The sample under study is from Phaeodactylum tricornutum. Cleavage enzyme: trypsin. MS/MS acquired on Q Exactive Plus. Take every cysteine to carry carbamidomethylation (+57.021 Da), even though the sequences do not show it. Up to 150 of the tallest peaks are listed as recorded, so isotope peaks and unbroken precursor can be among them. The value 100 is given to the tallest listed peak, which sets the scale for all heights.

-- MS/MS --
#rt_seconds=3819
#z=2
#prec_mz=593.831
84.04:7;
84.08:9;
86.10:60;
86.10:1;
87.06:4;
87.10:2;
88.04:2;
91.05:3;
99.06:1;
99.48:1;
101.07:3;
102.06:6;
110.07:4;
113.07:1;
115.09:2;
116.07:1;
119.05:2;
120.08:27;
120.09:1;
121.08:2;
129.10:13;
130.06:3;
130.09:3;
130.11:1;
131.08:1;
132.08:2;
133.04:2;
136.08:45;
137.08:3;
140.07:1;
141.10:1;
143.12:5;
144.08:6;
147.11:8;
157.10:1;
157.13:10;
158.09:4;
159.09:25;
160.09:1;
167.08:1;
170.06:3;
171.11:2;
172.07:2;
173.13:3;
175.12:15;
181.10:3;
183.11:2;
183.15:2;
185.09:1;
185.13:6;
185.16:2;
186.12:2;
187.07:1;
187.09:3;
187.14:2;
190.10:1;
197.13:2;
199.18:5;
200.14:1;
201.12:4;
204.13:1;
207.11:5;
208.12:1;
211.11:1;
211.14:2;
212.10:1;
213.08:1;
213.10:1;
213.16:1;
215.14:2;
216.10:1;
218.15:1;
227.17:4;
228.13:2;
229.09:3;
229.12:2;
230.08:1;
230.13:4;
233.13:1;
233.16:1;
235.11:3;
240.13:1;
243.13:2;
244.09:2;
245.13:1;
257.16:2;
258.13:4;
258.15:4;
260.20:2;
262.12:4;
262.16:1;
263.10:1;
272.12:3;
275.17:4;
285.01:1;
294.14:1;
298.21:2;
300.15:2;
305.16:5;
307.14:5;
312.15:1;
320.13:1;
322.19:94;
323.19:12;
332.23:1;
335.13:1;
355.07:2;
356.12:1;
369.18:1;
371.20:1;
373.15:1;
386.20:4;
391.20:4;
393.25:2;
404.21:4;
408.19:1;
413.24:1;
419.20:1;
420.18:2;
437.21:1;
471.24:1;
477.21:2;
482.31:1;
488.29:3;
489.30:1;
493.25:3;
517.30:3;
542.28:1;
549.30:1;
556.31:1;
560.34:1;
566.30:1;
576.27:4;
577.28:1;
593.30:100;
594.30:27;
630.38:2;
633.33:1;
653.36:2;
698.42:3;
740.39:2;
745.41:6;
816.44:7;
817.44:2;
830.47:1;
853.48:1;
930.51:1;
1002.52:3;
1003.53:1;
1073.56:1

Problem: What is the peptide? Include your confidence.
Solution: LAWADILEQK
Posterior probability: 90%

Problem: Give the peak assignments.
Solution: 84.04 -> E-H2O immonium | 84.08 -> K-NH3 immonium | 86.10 -> L/I immonium | 87.10 -> L/I immonium isotope | 88.04 -> D immonium | 101.07 -> Q immonium | 102.06 -> E immonium | 129.10 -> y1-H2O | 130.09 -> y1-NH3 | 130.11 -> y1-H2O isotope | 147.11 -> y1 | 157.13 -> a2 | 159.09 -> W immonium | 160.09 -> W immonium isotope | 185.13 -> b2 | 257.16 -> y2-H2O | 258.15 -> y2-NH3 | 275.17 -> y2 | 300.15 -> internal ADI | 373.15 -> internal WAD | 386.20 -> y3-H2O | 404.21 -> y3 | 413.24 -> internal ADIL | 471.24 -> internal DILE | 493.25 -> y8-NH3++ | 517.30 -> y4 | 630.38 -> y5 | 745.41 -> y6 | 816.44 -> y7 | 817.44 -> y7 isotope | 1002.52 -> y8 | 1003.53 -> y8 isotope | 1073.56 -> y9